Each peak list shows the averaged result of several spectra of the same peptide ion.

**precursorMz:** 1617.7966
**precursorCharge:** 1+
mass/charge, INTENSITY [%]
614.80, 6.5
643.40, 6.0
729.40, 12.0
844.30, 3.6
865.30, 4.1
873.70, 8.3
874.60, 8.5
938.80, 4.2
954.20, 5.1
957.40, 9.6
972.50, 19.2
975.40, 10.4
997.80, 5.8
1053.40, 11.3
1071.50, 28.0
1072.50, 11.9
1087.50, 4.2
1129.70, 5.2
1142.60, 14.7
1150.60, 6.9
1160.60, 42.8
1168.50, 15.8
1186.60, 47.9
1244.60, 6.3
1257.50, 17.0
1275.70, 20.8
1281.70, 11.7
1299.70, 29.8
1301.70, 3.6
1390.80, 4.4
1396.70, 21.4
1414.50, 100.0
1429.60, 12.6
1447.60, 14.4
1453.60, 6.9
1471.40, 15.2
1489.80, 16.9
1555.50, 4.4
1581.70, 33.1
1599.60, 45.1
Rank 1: LGGDDGKTEVVDIDGK
Estimated probability: 99%
Other candidates: none in contention
Monoisotopic mass: 1616.7893 Da | Bond coverage: 11 of 15 | Protein: Flagellin (fliC, P04949) | Protein positions: 361-376 | Organism: Escherichia coli
Identified fragments: 874.60 -> y8+, 957.40 -> y9-H2O+, 972.50 -> b10+, 975.40 -> y9+, 1053.40 -> b11-H2O+, 1071.50 -> b11+, 1072.50 -> b11+ isotope, 1142.60 -> y11-H2O+, 1160.60 -> y11+, 1168.50 -> b12-H2O+, 1186.60 -> b12+, 1257.50 -> y12-H2O+, 1275.70 -> y12+, 1281.70 -> b13-H2O+, 1299.70 -> b13+, 1390.80 -> y13+, 1396.70 -> b14-H2O+, 1414.50 -> b14+, 1429.60 -> y14-H2O+, 1447.60 -> y14+, 1453.60 -> b15-H2O+, 1599.60 -> parent-H2O+

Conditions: Organism: Escherichia coli. Fragmentation was done with CID. Expect fragment mass errors of up to 0.5 m/z.